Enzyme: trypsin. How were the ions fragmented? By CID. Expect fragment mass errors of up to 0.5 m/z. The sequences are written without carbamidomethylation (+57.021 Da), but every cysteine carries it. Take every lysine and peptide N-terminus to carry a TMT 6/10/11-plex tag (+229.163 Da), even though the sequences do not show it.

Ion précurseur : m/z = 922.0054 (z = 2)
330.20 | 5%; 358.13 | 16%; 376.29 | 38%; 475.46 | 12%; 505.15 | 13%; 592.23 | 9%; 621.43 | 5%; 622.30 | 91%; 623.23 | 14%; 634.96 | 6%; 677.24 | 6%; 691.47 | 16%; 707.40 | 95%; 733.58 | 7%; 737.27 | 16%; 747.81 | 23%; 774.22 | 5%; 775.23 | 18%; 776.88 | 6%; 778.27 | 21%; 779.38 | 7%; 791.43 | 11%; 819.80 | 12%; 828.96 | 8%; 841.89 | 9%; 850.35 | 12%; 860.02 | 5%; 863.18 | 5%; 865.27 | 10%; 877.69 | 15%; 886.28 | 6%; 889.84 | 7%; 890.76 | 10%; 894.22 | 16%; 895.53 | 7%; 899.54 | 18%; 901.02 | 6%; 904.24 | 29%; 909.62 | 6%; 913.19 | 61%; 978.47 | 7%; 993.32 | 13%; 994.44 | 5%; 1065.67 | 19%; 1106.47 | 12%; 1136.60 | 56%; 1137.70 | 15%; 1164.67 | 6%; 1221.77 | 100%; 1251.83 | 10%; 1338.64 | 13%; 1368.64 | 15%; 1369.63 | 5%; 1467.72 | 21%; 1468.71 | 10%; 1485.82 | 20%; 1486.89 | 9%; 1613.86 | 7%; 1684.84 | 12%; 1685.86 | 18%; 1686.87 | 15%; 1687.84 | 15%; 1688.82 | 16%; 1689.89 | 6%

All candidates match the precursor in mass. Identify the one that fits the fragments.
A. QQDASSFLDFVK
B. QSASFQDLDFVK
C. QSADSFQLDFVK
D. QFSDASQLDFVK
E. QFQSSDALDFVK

The answer is D.

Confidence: 99%
Labelled peaks:
ion	m/z
a1	330.20
b1	358.13
y1	376.29
y2	475.46
b2	505.15
b3	592.23
y3	622.30
y3 M+1	623.23
b4	707.40
y4	737.27
b5	778.27
b5 M+1	779.38
y5	850.35
b6	865.27
parent-H2O++	913.19
y6	978.47
b7	993.32
b7 M+1	994.44
y7	1065.67
b8	1106.47
y8	1136.60
y8 M+1	1137.70
b9	1221.77
y9	1251.83
y10	1338.64
b10	1368.64
b10 M+1	1369.63
b11	1467.72
b11 M+1	1468.71
y11	1485.82
y11 M+1	1486.89